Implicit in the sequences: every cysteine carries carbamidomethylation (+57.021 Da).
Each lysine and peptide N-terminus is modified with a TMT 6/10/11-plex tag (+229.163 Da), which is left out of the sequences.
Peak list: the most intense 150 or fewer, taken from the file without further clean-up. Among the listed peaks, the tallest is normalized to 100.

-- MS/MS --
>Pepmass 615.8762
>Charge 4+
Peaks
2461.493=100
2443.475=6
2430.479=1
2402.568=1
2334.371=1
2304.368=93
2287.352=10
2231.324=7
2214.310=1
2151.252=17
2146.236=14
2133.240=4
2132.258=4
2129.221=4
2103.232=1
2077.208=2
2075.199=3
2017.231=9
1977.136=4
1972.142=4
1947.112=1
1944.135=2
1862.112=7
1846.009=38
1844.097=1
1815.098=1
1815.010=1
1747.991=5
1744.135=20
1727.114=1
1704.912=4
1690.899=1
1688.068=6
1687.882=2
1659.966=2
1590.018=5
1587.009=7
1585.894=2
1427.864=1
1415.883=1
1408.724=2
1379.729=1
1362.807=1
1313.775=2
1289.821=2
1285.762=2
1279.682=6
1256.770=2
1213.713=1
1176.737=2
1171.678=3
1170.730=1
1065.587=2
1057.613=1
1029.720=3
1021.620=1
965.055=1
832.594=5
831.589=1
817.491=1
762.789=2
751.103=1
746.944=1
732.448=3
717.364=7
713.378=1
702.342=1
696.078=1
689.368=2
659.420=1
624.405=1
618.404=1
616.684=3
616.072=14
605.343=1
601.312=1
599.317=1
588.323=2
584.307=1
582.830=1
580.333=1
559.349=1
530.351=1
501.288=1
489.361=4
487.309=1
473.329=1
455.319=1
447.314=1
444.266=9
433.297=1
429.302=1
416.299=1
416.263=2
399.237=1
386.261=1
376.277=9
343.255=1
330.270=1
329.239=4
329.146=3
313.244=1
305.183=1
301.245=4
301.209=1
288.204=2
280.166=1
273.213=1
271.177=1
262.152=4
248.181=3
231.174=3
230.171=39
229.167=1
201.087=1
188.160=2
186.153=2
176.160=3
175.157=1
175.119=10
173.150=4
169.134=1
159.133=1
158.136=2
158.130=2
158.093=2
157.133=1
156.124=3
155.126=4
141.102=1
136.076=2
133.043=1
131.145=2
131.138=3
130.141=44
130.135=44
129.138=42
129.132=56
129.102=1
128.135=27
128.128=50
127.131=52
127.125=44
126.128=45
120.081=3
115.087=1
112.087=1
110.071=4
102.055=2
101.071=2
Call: VDGSEPKLSKNELK (near certain)
Calculated mass: 2459.4771 Da
Precursor mass error: -0.6 ppm
Species: Homo sapiens
Measured neutral mass: 2459.476 Da
Fragment annotation:
129.132,tag reporter
127.131,tag reporter
128.128,tag reporter
126.128,tag reporter
127.125,tag reporter
130.141,tag reporter
130.135,tag reporter
129.138,tag reporter
230.171,cleaved tag
128.135,tag reporter
1744.135,y9
2017.231,y12
444.266,b2
376.277,y1
717.364,b5
2132.258,y13
1972.142,b12
489.361,y2
329.239,b1
301.245,a1
231.174,cleaved tag M+1
1171.678,b7
131.138,tag reporter
732.448,y4
1176.737,y6
1944.135,a12
131.145,tag reporter
689.368,a5
102.055,Imm-E
588.323,b4
1289.821,y7
618.404,y3
501.288,b3
1727.114,y9-NH3

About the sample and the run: Taxon: Homo sapiens. Sample conditions: strain: iPSC line with NKX2-1 GFP and SFTPC tdTomato reporters; material: iPSC-derived alveolar epithelial type 2 cells; genotype: doxycycline-inducible KRAS G12D in AAVS1; extract: whole proteome; tmt mix: doxycycline vs vehicle. Cleaved with trypsin. Instrument = Q Exactive HF-X. Note that fragments of known charge are reported as if singly charged.